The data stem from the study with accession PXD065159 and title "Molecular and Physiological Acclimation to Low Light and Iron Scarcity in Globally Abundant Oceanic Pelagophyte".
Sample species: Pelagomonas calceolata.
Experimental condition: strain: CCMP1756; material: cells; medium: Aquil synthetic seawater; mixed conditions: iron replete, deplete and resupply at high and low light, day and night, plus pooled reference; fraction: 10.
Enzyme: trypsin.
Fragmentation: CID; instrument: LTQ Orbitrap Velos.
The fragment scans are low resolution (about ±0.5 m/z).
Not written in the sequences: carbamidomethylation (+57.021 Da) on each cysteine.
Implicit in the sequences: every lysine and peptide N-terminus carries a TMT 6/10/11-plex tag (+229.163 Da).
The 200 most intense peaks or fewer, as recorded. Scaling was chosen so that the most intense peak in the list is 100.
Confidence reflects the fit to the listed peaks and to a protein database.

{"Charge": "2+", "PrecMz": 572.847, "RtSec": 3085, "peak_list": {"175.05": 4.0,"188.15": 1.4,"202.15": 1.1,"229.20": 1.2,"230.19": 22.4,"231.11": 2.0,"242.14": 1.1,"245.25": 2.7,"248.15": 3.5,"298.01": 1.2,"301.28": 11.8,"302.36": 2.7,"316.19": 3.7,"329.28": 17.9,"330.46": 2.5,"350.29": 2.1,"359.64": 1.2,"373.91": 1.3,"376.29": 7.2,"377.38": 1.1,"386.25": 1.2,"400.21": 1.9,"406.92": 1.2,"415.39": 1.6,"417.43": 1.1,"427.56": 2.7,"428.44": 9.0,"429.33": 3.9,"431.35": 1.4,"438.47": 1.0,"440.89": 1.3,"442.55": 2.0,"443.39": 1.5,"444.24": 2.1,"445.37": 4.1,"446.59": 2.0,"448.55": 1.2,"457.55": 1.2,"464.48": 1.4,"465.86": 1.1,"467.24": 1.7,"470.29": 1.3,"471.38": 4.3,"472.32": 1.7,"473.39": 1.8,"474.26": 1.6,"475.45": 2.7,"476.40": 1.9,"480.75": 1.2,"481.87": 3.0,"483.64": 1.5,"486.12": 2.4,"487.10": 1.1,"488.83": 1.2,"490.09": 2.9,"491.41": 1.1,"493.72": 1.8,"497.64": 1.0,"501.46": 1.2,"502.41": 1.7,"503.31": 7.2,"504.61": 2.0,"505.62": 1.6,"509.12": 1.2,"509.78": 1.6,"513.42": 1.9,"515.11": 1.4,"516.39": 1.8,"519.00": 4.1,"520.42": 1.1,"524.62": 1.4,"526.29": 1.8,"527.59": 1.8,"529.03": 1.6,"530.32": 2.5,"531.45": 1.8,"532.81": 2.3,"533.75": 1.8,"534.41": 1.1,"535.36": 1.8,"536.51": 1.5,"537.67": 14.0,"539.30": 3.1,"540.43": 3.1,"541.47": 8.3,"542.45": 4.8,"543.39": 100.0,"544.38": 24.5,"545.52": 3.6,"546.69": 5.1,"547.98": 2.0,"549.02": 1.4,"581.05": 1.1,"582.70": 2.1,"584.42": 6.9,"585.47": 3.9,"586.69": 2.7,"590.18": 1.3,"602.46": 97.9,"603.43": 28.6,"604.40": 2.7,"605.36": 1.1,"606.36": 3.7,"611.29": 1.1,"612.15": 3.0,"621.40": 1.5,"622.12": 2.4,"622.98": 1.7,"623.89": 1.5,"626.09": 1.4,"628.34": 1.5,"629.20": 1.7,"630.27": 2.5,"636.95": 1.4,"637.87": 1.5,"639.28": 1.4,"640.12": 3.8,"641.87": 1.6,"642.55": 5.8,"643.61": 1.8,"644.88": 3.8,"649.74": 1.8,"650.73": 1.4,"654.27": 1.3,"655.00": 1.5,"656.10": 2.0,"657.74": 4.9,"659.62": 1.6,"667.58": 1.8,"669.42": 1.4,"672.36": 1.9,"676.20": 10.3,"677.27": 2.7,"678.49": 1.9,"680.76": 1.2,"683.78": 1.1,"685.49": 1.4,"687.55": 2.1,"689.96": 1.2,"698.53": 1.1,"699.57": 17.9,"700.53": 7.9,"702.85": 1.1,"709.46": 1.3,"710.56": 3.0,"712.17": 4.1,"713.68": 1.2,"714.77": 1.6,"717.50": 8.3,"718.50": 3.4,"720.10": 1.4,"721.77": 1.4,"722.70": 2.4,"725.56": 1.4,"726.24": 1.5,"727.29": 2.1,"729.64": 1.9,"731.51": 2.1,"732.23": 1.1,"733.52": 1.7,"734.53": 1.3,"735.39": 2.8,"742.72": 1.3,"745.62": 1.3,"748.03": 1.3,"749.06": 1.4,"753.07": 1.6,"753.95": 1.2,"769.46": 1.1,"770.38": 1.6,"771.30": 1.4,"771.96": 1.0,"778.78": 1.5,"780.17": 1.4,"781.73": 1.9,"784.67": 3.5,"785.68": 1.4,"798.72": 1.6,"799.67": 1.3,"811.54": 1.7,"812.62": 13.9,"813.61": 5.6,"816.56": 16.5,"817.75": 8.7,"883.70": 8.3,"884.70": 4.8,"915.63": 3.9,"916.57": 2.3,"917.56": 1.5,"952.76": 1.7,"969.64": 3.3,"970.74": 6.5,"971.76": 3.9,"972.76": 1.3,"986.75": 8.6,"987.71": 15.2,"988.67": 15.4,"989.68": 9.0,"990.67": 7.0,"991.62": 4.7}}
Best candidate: VVDVGLASR (prob. 99%)
Bonds covered: 8 of 8
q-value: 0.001
Protein: NOT2/NOT3/NOT5 C-terminal domain-containing protein (PECAL_5P09230, A0A8J2SZ99)
Organism: Pelagomonas calceolata
Fragment matches:
- 245.25: y2-NH3
- 301.28: a1
- 329.28: b1
- 428.44: b2
- 503.31: y5
- 543.39: b3
- 544.38: b3+i
- 584.42: y6-H2O
- 602.46: y6
- 603.43: y6+i
- 642.55: b4
- 643.61: b4+i
- 699.57: b5
- 717.50: y7
- 718.50: y7+i
- 812.62: b6
- 813.61: b6+i
- 816.56: y8
- 817.75: y8+i
- 883.70: b7
- 884.70: b7+i
- 970.74: b8
- 971.76: b8+i